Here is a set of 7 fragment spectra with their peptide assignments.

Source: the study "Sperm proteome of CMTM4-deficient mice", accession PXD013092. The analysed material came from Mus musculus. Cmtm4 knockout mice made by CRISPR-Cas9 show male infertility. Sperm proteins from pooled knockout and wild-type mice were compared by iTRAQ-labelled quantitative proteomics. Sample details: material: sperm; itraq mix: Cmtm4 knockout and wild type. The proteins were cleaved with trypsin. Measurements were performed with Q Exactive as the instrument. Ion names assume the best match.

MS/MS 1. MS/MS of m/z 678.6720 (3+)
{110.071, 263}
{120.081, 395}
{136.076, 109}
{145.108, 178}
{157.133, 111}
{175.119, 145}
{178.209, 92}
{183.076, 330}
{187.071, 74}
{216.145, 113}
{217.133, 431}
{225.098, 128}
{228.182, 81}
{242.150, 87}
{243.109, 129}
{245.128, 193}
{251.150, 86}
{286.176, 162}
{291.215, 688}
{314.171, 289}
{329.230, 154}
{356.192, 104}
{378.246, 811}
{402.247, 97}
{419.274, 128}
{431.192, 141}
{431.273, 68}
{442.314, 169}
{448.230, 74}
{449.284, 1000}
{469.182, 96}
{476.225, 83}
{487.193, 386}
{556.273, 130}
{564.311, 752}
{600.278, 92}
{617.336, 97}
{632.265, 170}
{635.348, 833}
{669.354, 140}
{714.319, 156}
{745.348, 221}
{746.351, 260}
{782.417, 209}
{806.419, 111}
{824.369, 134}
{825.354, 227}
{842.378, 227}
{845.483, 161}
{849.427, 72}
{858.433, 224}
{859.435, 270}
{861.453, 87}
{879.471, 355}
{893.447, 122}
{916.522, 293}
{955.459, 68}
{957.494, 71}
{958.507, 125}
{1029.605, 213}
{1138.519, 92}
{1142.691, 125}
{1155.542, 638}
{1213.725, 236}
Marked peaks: immonium H at 110.071, immonium F at 120.081, whole tag at 145.108, b2-H2O at 183.076, internal AD at 187.071, internal PF-CO at 217.133, internal HS at 225.098, internal IQ at 242.150, internal QN at 243.109, internal PF at 245.128, internal LH at 251.150, a3 at 286.176, y1 at 291.215, b3 at 314.171, internal IQN at 356.192, y2 at 378.246, internal DPFA at 431.192, y3-H2O at 431.273, y3 at 449.284, internal HSFD at 487.193, b5 at 556.273, y4 at 564.311, y5-H2O at 617.336, y5 at 635.348, b6 at 669.354, y6 at 782.417, b7 at 806.419, y7-H2O at 861.453, y7 at 879.471, b8 at 893.447, b10-NH3 at 1138.519, b10 at 1155.542
Proposed peptide: (ac)-SAIQNLHSFDPFADASK(itraq4)
Assignment confidence: confident, 99%
Mass error: -1.7 ppm; Intensity explained: 66%; Bond coverage: 12 of 16; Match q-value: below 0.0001; Protein: Eukaryotic translation initiation factor 1 (Eif1, P48024)

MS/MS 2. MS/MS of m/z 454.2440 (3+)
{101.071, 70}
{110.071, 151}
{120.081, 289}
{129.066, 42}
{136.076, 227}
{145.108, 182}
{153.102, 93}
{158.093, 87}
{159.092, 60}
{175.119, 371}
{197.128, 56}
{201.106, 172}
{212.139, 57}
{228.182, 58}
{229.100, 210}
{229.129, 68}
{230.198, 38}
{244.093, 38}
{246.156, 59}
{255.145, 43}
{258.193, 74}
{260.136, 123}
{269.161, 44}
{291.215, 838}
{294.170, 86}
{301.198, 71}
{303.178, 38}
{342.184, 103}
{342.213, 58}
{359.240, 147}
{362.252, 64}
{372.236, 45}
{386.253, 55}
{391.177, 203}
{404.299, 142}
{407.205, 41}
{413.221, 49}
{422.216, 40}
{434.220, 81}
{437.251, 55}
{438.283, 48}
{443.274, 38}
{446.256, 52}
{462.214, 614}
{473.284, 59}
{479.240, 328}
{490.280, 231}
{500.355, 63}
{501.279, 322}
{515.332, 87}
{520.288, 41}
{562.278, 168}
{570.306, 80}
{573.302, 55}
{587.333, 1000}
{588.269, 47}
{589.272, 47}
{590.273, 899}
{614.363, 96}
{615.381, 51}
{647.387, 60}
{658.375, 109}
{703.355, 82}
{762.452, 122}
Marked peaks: immonium Q at 101.071, whole tag at 145.108, y1-NH3 at 158.093, y1 at 175.119, internal PM-CO at 201.106, internal PM at 229.100, y2-NH3 at 229.129, y2 at 246.156, b1 at 260.136, y5++ at 294.170, internal PML at 342.184, y3-NH3 at 342.213, y3 at 359.240, b2 at 391.177, internal IAPM at 413.221, a3 at 434.220, b3 at 462.214, y4 at 490.280, a4 at 562.278, y5-NH3 at 570.306, y5 at 587.333, b4 at 590.273, y6 at 658.375, b5 at 703.355
Proposed peptide: (itraq4)-DMAQIAPMLAR
Assignment confidence: confident, 99%
Mass error: -1.7 ppm; Intensity explained: 56%; Bond coverage: 10 of 10; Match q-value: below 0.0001; Protein: Protein-tyrosine sulfotransferase 2 (Tpst2, O88856)

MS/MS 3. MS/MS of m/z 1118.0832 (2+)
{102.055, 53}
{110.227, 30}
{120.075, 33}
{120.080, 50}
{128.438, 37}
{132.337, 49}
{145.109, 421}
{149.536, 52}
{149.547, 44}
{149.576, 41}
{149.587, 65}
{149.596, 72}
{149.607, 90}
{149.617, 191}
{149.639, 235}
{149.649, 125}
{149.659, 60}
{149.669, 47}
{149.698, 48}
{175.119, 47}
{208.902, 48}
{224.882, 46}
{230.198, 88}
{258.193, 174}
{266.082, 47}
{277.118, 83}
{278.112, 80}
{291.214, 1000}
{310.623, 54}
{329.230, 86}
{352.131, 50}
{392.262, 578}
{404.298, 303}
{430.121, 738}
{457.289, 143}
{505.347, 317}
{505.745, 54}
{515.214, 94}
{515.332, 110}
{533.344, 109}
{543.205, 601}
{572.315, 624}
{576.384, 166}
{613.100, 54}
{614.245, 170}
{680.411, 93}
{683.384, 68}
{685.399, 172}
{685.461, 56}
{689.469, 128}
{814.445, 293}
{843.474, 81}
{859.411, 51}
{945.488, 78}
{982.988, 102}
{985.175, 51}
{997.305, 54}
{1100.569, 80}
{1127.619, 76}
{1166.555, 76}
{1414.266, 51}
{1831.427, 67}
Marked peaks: immonium E at 102.055, immonium F at 120.080, whole tag at 145.109, a1 at 230.198, b1 at 258.193, y1 at 291.214, b2 at 329.230, internal MYG at 352.131, y2 at 404.298, b3 at 457.289, y3-H2O at 515.332, y3 at 533.344, b4 at 572.315, y4 at 680.411, b5 at 685.399, b6 at 814.445, y5 at 843.474, b7 at 945.488, y8 at 1127.619
Proposed peptide: (itraq4)-IAQDLEMYGINYFEIK(itraq4)
Assignment confidence: confident, 99%
Mass error: -0.8 ppm; Intensity explained: 44%; Bond coverage: 13 of 15; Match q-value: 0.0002; Protein: Ezrin (Ezr, P26040)

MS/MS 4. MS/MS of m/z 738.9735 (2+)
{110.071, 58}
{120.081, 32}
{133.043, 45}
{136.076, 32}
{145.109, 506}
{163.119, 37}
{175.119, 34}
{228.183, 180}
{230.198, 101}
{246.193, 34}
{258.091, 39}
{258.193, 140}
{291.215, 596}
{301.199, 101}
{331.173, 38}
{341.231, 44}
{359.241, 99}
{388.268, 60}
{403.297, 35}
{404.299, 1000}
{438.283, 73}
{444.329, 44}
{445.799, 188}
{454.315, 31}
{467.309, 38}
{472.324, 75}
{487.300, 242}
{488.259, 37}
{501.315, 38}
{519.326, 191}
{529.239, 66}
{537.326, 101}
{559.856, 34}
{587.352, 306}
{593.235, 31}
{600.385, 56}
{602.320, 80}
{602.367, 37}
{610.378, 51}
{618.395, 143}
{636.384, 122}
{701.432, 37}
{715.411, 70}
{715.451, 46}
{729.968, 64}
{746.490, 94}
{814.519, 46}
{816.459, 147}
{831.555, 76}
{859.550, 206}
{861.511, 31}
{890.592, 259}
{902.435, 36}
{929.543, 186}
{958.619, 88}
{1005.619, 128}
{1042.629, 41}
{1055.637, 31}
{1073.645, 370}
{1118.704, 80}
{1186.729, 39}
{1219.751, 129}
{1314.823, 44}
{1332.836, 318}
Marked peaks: whole tag at 145.109, a1 at 230.198, b1 at 258.193, y1 at 291.215, b2-H2O at 341.231, b2 at 359.241, y2 at 404.299, a3 at 444.329, y5++ at 445.799, b3-H2O at 454.315, b3 at 472.324, internal DK(itraq4)V at 487.300, y3-H2O at 501.315, y3 at 519.326, b7++ at 537.326, y7++ at 559.856, b4 at 587.352, y4-H2O at 600.385, internal TLDK(itraq4) at 602.367, y8++ at 610.378, y4 at 618.395, p-H2O++ at 729.968, a5 at 831.555, b5 at 859.550, y5 at 890.592, b6 at 958.619, y6 at 1005.619, b7-H2O at 1055.637, b7 at 1073.645, y7 at 1118.704, b8 at 1186.729, y8 at 1219.751
Proposed peptide: (itraq4)-LTLDK(itraq4)VDLK(itraq4)
Assignment confidence: confident, 99%
Mass error: +2.4 ppm; Intensity explained: 71%; Bond coverage: 8 of 8; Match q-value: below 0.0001; Protein: Phosphoglycerate kinase 2 (Pgk2, P09041)

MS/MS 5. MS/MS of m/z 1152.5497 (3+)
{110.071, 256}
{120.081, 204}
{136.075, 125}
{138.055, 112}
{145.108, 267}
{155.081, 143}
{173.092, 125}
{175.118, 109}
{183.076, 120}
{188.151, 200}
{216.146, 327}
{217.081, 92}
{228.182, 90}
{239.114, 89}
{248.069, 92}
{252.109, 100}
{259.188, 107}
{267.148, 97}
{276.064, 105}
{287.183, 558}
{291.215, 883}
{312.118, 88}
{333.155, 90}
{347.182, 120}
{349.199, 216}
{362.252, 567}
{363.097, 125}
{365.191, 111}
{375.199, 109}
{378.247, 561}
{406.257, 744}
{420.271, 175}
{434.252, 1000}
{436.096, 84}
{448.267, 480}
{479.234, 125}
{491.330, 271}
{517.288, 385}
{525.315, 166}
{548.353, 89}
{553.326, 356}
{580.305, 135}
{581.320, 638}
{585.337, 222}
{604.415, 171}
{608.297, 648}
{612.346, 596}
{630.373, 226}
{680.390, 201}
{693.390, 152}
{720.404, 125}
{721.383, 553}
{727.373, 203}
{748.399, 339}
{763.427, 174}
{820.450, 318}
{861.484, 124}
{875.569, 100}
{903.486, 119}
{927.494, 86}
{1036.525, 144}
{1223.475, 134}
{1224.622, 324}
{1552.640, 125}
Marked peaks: immonium F at 120.081, immonium Y at 136.075, whole tag at 145.108, a1 at 188.151, b1 at 216.146, internal ES at 217.081, a2 at 259.188, b2 at 287.183, y1 at 291.215, y2 at 362.252, a3 at 406.257, b3 at 434.252, y3 at 525.315, a4 at 553.326, b4 at 581.320, y4 at 612.346, b5 at 680.390, y5 at 727.373, b6-H2O at 763.427, y7 at 927.494, y10 at 1224.622
Proposed peptide: (itraq4)-AAFFVTLDESEQGYREEDPEASIDSYAK(itraq4)
Assignment confidence: fairly confident, 90%
Mass error: -0.7 ppm; Intensity explained: 49%; Bond coverage: 12 of 27; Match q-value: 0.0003; Protein: Carnitine O-palmitoyltransferase 1, liver isoform (Cpt1a, P97742)

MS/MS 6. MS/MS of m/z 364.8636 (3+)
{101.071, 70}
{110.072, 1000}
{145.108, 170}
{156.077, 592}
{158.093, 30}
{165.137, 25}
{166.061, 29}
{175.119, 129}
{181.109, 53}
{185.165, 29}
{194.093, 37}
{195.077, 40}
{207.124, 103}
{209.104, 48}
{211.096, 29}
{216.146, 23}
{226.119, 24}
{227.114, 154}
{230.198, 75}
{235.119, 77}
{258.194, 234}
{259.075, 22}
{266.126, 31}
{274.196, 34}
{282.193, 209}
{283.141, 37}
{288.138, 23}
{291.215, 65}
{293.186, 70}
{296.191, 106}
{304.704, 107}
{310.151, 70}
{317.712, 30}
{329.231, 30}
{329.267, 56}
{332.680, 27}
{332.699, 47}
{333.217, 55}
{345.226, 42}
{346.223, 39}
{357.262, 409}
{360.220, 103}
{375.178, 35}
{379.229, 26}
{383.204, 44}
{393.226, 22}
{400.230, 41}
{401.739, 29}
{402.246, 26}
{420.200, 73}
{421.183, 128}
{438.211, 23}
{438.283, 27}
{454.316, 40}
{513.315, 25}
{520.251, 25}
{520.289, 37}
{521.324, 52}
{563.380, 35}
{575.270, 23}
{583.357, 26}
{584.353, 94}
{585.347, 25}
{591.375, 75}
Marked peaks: immonium Q at 101.071, immonium H at 110.072, whole tag at 145.108, y1 at 156.077, internal PH-CO at 207.124, y2-H2O at 209.104, y2 at 227.114, a1 at 230.198, internal PH at 235.119, b1 at 258.194, internal HQ at 266.126, b4++ at 296.191, y3-CH4SO at 310.151, a2 at 329.267, b2 at 357.262, b5++ at 360.220, y4-CH4SO at 438.211, b3 at 454.316, a4 at 563.380, y5-CH4SO at 575.270, b4 at 591.375
Proposed peptide: (itraq4)-LVPHQM(ox)AH
Assignment confidence: confident, 99%
Mass error: +2.0 ppm; Intensity explained: 63%; Bond coverage: 7 of 7; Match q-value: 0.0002

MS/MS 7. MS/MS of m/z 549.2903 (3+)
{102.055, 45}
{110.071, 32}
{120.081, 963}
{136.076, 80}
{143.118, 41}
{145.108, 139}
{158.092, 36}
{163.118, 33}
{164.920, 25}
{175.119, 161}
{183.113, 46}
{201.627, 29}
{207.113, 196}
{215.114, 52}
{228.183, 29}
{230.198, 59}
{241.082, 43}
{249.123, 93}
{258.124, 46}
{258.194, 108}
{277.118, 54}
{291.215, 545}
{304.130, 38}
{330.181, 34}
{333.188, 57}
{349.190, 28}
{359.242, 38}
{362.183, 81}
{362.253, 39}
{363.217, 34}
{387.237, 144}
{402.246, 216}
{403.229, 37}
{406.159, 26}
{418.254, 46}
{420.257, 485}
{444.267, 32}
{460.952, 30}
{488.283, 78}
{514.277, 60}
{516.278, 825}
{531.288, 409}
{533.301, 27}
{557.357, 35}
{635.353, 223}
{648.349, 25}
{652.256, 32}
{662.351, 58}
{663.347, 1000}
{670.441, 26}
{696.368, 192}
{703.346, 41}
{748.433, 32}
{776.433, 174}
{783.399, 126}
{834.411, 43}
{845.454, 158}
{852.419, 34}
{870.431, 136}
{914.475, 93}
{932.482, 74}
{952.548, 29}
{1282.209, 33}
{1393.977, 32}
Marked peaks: immonium E at 102.055, immonium F at 120.081, whole tag at 145.108, y2-H2O++ at 201.627, a1 at 230.198, internal EF-CO at 249.123, b1 at 258.194, internal EF at 277.118, y1 at 291.215, a2 at 359.242, b2 at 387.237, y2-H2O at 402.246, y2-NH3 at 403.229, internal EEF at 406.159, y2 at 420.257, a3 at 488.283, b3 at 516.278, y3-H2O at 531.288, a4 at 635.353, b4 at 663.347, y4 at 696.368, a5 at 748.433, b5 at 776.433, y5 at 783.399, b6-H2O at 845.454, y6-H2O at 852.419, y6 at 870.431, b7-H2O at 932.482
Proposed peptide: (itraq4)-IEEFLSSFEEK(itraq4)
Assignment confidence: confident, 99%
Mass error: +0.0 ppm; Intensity explained: 78%; Bond coverage: 9 of 10; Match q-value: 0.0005; Protein: Nardilysin (Nrdc, Q8BHG1)